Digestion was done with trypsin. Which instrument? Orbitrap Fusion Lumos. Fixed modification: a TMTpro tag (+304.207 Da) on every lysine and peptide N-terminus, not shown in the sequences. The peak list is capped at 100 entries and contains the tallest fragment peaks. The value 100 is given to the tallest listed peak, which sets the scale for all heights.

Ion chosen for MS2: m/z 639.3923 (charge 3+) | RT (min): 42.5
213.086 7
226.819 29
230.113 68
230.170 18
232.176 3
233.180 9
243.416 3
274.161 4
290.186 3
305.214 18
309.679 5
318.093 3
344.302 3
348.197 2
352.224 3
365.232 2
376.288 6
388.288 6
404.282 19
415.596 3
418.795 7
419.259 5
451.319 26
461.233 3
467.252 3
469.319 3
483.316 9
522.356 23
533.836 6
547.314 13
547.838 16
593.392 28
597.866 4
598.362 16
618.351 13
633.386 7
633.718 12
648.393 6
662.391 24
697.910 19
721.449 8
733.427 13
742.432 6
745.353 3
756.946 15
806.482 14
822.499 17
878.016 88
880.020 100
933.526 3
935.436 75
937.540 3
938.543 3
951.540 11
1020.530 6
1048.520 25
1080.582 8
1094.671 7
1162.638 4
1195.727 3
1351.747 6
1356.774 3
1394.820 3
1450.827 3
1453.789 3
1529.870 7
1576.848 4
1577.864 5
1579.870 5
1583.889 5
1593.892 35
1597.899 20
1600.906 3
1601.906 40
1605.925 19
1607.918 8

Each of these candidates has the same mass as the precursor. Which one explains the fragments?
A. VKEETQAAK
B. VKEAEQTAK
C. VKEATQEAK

A, VKEETQAAK.

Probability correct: 0.99
Peak annotations: {"305.214": "whole tag", "376.288": "a1", "404.282": "b1", "418.795": "b2++", "451.319": "y1", "483.316": "b3++", "522.356": "y2", "547.838": "b4++", "593.392": "y3", "598.362": "b5++", "633.386": "parent-H2O+++", "633.718": "parent-NH3+++", "662.391": "b6++", "697.910": "b7++", "721.449": "y4", "733.427": "b8++", "756.946": "y8++", "822.499": "y5", "933.526": "y6-H2O", "951.540": "y6", "1080.582": "y7", "1094.671": "b4", "1394.820": "b7"}